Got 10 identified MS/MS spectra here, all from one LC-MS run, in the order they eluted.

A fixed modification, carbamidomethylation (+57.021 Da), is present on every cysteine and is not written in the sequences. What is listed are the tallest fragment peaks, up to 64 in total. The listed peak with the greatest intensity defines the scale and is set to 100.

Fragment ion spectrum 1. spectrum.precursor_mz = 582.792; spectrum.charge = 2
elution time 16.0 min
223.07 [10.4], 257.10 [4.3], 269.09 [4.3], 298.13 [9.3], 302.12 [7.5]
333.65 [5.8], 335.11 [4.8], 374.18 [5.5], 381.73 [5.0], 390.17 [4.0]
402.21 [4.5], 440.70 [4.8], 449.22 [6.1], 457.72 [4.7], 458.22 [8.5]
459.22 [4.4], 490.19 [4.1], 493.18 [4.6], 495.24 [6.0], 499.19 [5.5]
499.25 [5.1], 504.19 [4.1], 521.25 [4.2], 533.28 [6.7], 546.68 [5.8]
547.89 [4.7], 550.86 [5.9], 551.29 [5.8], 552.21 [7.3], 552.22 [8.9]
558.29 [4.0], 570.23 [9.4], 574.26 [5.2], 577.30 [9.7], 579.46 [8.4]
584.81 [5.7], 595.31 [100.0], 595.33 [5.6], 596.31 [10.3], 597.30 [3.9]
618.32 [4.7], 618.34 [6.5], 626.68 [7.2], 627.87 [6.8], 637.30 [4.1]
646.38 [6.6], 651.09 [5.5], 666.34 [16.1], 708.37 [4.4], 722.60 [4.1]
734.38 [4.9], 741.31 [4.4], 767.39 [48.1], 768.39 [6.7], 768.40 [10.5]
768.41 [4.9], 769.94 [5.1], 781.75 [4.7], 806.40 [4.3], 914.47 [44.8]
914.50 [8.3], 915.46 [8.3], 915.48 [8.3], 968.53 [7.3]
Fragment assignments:
595.31 → y5
298.13 → y5^2
666.34 → y6 +A
767.39 → y7 +T
914.47 → y8 +F
458.22 → y8^2
499.19 → b4
570.23 → b5 +A
257.10 → y2-NH3
577.30 → y5-H2O
552.22 → b5-H2O
223.07 → a2
768.39 → y7+i
Assignment: SYFTAPSHVR
Estimated probability: 90%
Alternative assignments: -
Explained intensity: 49%; Order taken from the database: S1-Y2, P6-R10

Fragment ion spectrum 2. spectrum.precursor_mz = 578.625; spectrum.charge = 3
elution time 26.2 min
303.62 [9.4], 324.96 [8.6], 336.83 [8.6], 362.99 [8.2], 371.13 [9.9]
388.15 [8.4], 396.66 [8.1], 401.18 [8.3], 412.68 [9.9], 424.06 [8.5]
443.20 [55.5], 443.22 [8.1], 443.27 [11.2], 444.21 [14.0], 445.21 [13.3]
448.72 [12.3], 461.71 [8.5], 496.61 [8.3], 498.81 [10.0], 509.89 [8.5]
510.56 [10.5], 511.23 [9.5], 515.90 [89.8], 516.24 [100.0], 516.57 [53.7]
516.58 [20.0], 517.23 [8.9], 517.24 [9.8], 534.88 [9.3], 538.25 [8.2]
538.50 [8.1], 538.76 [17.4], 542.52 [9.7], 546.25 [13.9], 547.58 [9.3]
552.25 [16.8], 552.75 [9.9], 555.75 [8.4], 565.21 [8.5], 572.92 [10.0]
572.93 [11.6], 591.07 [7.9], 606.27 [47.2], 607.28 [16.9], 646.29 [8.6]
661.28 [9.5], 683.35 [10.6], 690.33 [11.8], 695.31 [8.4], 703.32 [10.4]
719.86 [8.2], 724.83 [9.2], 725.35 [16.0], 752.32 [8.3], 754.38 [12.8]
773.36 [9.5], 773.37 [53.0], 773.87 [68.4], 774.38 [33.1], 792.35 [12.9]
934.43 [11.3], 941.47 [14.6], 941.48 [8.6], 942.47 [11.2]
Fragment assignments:
443.20 → y4
606.27 → y5 +Y
792.35 → y6 +W
934.43 → y8 +AA
724.83 → y13^2
773.87 → y14^2 +P
516.24 → y14^3
646.29 → b12^2 or y11^2
572.92 → prec-H2O^3
607.28 → y5+i
Assignment: STPASDKLAAWYGPNR
Estimated probability: 90%
Alternative assignments: -
Explained intensity: 31%; Order taken from the database: S1-T2, A4-L8, G13-R16

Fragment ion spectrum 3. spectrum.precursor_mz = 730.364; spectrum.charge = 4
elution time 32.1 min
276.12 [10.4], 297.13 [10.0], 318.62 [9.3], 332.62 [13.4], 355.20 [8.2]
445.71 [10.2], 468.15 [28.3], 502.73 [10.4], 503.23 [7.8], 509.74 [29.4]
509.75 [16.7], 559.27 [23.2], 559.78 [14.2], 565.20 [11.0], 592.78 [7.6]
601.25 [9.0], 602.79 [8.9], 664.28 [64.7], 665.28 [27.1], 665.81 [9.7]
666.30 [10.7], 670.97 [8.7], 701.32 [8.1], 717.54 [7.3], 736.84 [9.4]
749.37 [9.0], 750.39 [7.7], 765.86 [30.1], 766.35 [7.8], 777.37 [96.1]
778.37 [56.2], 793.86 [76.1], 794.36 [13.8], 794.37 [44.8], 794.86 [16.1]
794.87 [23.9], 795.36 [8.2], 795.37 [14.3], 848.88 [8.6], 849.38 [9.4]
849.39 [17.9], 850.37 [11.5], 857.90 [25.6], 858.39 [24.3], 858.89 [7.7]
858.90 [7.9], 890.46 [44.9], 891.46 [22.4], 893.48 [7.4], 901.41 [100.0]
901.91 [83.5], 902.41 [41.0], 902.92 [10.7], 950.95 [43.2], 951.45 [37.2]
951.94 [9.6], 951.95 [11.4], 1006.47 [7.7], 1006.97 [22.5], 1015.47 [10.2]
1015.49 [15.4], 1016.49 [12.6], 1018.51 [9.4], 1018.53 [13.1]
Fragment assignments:
276.12 → y2 +EK
592.78 → y10^2
736.84 → y13^2 +AAF
765.86 → y14^2 +G
793.86 → y15^2 +G
857.90 → y16^2 +Q
901.41 → y17^2 +S
950.95 → y18^2 +V
1015.49 → y19^2 +Q
468.15 → b4
565.20 → b5 +P
664.28 → b6 +V
332.62 → b6^2
777.37 → b7 +I
890.46 → b8 +I
445.71 → b8^2
1018.53 → b9 +Q
509.74 → b9^2
559.27 → b10^2 +V
602.79 → b11^2 +S
601.25 → y5-NH3 or y17^3
665.28 → b6+i
778.37 → b7+i
891.46 → b8+i
Assignment: DTHNPVIIQVSQGGAAFYCGKGVKDEK
Estimated probability: 99%
Alternative assignments: -
Explained intensity: 56%; Order taken from the database: D1-N4, A15-F17, Y18-D25, E26-K27

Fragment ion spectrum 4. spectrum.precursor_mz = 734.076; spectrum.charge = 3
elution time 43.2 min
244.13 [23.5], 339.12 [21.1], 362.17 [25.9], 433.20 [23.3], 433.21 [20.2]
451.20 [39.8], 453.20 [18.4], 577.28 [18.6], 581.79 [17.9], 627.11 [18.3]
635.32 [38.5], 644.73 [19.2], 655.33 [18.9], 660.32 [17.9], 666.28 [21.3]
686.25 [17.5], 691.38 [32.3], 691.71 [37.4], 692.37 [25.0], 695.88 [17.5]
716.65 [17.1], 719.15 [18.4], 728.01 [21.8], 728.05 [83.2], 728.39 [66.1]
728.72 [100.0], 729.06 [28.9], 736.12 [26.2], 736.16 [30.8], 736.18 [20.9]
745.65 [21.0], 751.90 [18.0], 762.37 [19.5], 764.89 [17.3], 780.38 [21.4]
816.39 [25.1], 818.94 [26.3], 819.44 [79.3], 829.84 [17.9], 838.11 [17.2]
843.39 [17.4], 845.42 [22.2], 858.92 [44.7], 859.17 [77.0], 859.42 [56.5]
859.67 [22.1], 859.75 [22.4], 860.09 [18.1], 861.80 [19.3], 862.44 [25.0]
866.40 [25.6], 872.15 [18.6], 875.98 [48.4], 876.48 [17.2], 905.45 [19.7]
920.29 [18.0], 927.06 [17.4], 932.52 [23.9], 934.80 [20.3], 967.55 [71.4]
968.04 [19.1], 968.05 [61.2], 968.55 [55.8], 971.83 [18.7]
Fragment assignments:
362.17 → y3 +TNK
819.44 → y15^2
967.55 → y18^2 +ALL
691.38 → y19^3 +H
451.20 → b4
635.32 → b6 +LA
920.29 → b17^2
244.13 → y2-NH3
780.38 → b7-H2O
728.05 → prec-H2O^3
Assignment: EHALLAYTLGVKQMIVATNK
Estimated probability: 90%
Alternative assignments: -
Explained intensity: 23%; Order taken from the database: A3-L4, Y7-A17, T18-K20

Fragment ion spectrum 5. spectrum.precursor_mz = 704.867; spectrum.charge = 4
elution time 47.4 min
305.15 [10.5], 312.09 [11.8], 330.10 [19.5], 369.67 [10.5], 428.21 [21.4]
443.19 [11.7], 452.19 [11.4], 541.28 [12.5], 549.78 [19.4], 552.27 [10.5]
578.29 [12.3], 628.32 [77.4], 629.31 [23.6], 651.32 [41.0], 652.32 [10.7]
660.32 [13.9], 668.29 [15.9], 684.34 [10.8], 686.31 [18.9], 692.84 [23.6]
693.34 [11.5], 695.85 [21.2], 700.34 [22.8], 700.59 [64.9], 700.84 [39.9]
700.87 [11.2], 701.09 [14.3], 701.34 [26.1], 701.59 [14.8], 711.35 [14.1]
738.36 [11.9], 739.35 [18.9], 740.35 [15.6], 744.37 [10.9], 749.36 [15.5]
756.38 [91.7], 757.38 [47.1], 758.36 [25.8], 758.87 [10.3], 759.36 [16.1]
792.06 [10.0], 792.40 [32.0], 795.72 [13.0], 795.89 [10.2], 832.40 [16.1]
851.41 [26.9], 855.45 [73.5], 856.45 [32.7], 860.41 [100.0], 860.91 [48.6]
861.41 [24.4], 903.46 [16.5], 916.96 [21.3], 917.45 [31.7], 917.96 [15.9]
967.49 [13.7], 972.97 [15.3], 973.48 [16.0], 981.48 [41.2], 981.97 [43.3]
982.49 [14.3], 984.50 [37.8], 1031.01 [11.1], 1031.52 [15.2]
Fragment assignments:
305.15 → y3 +TGK
541.28 → y5 +HV
628.32 → y6 +S
756.38 → y7 +Q
855.45 → y8 +V
984.50 → y9 +E
651.32 → y12^2 +FGL
903.46 → y17^2
792.40 → y22^3
330.10 → b3 +EAE
443.19 → b4 +I
692.84 → b13^2
860.41 → b16^2 +MFG
917.45 → b17^2 +L
981.97 → b18^2 +E
1031.01 → b19^2 +V
738.36 → y7-H2O
739.35 → y7-NH3
967.49 → y9-NH3
312.09 → b3-H2O
668.29 → b6-NH3
700.59 → prec-H2O^4
629.31 → y6+i
757.38 → y7+i
856.45 → y8+i
Assignment: EAEIKNGRLAMNGMFGLEVQSHVTGK
Estimated probability: 99%
Alternative assignments: -
Explained intensity: 56%; Order taken from the database: E1-E3, K5-L9, A10-G13, F15-G16, H22-V23, T24-K26

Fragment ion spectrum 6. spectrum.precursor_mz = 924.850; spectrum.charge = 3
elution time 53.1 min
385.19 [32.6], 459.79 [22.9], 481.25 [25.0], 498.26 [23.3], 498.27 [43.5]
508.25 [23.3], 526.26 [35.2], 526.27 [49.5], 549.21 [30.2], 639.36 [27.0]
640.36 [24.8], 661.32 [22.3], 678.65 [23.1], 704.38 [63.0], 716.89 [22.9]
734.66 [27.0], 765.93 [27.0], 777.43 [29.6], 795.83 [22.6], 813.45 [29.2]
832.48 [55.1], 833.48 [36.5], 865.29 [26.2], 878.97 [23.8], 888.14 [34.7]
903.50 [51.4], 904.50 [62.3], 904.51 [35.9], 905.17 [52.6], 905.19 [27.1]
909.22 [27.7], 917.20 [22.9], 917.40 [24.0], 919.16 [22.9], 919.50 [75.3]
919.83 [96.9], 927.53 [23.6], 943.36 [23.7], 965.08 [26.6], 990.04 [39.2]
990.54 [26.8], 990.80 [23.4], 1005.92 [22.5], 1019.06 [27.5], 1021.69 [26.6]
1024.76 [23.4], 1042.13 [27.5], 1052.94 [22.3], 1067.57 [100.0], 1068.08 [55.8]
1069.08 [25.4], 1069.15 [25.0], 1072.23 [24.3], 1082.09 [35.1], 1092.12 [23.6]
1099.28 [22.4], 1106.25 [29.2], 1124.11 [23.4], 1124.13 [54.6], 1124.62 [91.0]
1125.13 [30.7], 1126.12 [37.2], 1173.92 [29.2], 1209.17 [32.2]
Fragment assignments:
704.38 → y6
832.48 → y7 +K
990.04 → y18^2
1067.57 → y20^2 +GV
1124.62 → y21^2 +L
1209.17 → y23^2 +GI
526.27 → b6
639.36 → b7 +L
508.25 → b6-H2O
777.43 → b9-H2O
498.26 → a6
919.16 → prec-H2O^3
833.48 → y7+i
Assignment: IGANGILGVSM[+15.9949]AVCRAAALVKGVPLYR
Estimated probability: 90%
Alternative assignments: -
Explained intensity: 27%; Order taken from the database: I1-N4, G5-I6, G8-V9, S10-V20, G22-R27

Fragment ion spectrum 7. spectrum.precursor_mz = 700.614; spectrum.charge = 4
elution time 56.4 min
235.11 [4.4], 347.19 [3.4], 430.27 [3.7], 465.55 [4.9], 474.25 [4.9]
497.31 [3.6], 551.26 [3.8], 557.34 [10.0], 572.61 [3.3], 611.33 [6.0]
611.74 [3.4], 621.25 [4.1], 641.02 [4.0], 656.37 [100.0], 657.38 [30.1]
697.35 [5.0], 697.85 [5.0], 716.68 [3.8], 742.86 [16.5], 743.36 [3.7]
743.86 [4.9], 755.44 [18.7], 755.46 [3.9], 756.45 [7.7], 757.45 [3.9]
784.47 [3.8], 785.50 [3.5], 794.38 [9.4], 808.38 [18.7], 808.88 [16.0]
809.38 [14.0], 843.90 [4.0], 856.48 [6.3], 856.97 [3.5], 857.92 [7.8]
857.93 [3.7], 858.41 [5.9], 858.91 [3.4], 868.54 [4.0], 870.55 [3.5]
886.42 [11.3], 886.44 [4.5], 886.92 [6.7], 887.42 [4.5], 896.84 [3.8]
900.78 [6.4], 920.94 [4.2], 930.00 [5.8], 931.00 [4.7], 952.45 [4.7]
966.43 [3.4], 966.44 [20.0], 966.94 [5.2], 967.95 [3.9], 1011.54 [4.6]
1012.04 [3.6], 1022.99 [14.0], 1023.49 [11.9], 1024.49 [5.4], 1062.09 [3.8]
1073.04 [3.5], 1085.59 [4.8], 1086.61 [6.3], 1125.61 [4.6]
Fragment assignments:
430.27 → y4
656.37 → y6 +PE
755.44 → y7 +V
868.54 → y8 +I
1085.59 → y10 +GC
952.45 → y17^2
742.86 → b13^2
808.38 → b14^2 +M
857.92 → b15^2 +V
886.42 → b16^2 +G
966.44 → b17^2 +C
1022.99 → b18^2 +I
657.38 → y6+i
Assignment: VAEVFHGRLAMLCMVGCIVPELLGK
Estimated probability: 90%
Alternative assignments: -
Explained intensity: 49%; Order taken from the database: V1-R8, L9-C13, P20-E21, L22-K25

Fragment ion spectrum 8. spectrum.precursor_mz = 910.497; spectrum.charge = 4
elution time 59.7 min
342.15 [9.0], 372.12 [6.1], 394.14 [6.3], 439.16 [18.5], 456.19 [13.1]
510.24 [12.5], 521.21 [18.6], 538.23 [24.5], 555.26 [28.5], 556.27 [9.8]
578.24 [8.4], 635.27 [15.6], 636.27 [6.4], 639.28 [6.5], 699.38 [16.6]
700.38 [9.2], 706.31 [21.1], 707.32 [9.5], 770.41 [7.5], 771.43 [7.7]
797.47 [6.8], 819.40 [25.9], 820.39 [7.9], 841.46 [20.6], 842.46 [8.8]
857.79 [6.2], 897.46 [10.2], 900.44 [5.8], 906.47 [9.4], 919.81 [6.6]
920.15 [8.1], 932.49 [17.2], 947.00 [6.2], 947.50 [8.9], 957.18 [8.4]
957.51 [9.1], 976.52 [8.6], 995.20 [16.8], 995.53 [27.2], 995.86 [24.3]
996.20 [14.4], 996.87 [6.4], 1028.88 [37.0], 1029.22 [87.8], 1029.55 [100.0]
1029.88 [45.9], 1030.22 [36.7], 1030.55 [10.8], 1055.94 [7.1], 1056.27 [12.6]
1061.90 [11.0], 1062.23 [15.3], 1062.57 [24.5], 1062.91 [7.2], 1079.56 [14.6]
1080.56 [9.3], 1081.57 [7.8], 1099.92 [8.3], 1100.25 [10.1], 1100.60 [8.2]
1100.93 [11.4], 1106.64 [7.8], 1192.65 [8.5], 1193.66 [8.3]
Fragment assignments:
578.24 → y4
635.27 → y5 +G
706.31 → y6 +A
819.40 → y7 +L
932.49 → y8 +I
1079.56 → y9 +F
1192.65 → y10 +L
857.79 → y23^3
919.81 → y24^3 +W
957.51 → y25^3 +L
976.52 → y26^3 +G
995.53 → y27^3 +G
1029.22 → y28^3 +T
1062.23 → y29^3 +V
1100.25 → y30^3 +N
342.15 → b4
456.19 → b5 +N
555.26 → b6 +V
770.41 → b9 +TGG
439.16 → b5-NH3
538.23 → b6-NH3
639.28 → b7-NH3
556.27 → b6+i
636.27 → y5+i
707.32 → y6+i
820.39 → y7+i
1080.56 → y9+i
Assignment: GGLNNVTGGLWLTDVAHHHLALAVLFILAGHMYK
Estimated probability: 90%
Alternative assignments: -
Explained intensity: 43%; Order taken from the database: G1-N4, L12-V24, H31-K34

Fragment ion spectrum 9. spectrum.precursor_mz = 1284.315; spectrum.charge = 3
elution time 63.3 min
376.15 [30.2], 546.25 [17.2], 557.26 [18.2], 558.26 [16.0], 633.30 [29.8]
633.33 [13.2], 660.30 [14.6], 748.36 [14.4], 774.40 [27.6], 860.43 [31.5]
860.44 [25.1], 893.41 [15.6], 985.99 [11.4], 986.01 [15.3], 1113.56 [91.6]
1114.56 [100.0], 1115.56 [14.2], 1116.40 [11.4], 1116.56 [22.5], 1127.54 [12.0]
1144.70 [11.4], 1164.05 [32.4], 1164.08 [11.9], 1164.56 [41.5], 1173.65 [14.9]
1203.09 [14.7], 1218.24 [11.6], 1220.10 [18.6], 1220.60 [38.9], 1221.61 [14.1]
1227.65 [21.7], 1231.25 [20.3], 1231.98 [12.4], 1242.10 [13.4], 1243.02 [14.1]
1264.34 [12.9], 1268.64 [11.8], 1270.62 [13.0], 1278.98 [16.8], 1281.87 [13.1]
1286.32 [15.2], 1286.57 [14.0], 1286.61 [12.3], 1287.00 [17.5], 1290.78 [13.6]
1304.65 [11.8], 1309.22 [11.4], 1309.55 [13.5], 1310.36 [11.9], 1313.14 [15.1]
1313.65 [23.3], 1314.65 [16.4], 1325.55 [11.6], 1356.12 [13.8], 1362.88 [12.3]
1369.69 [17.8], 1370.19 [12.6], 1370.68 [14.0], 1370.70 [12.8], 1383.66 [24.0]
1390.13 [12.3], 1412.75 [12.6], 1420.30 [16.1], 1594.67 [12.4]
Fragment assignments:
376.15 → y3 +NDK
546.25 → y5 +GI
660.30 → y6 +N
1113.56 → y10
557.26 → y10^2
1412.75 → y12 +WL
986.01 → y18^2
1383.66 → y26^2
633.30 → b5
860.43 → b7 +NI
1173.65 → b10 +LLS
1164.05 → b22^2
1220.60 → b23^2 +I
1313.14 → b24^2 +W
1369.69 → b25^2 +L
Assignment: NIYELNILLSSDSSNAFSASQAIWLPGWLNGINDK
Estimated probability: 90%
Alternative assignments: -
Explained intensity: 33%; Order taken from the database: N1-L5, N6-I7, S11-F17, S18-A22, P26-L29, G31-I32, N33-K35

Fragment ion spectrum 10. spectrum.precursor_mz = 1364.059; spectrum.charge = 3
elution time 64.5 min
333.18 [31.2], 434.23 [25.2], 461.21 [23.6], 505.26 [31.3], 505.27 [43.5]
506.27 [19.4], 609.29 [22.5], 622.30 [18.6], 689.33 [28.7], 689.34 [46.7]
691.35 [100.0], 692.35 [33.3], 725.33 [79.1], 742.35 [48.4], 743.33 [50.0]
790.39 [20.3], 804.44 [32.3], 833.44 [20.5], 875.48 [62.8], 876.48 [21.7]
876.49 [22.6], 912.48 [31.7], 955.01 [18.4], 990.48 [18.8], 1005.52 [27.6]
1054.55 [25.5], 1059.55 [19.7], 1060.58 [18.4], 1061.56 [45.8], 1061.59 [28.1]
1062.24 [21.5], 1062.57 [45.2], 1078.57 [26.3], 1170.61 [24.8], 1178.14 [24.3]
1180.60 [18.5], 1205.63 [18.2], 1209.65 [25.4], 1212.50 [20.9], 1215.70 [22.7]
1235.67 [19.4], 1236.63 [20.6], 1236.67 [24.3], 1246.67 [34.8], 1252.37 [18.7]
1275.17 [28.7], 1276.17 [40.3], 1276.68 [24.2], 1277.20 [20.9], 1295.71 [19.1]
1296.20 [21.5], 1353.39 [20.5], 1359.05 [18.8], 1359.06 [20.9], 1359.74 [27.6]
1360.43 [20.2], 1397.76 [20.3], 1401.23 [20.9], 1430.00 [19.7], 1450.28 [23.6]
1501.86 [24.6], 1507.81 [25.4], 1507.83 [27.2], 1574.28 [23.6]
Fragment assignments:
333.18 → y3 +SVK
434.23 → y4 +T
505.27 → y5 +A
691.35 → y6 +W
804.44 → y7 +L
875.48 → y8 +A
1061.56 → y9 +W
689.34 → y12^2 +TTI
742.35 → b8
1236.67 → b13
1054.55 → b20^2
1359.74 → y12-NH3
1275.17 → b24-H2O^2
506.27 → y5+i
692.35 → y6+i
876.48 → y8+i
Assignment: LNGEGTGLPLGINDPILFWVM[+15.9949]LTVFTTIWALWATSVK
Estimated probability: 90%
Alternative assignments: -
Explained intensity: 34%; Order taken from the database: L1-L8, P9-N13, D14-V20, M21-F25, T26-I28, S35-K37

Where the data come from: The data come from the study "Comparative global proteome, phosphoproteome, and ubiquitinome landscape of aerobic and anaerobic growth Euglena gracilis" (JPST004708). The sample analysed here came from Euglena gracilis. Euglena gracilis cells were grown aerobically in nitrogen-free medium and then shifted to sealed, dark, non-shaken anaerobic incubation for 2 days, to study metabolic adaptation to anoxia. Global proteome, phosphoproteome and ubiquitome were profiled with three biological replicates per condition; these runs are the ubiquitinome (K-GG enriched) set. Recorded for this sample: strain: NIES-48; material: cells; treatment: aerobic; medium: nitrogen-free modified Cramer-Myers medium pH 3.5; extract: K-epsilon-GG ubiquitin remnant peptide enrichment; method: timsTOF HT, 60 min gradient, DDA. Peptides were produced with trypsin as the protease. MS2 resolution: low (0.5 m/z tolerance).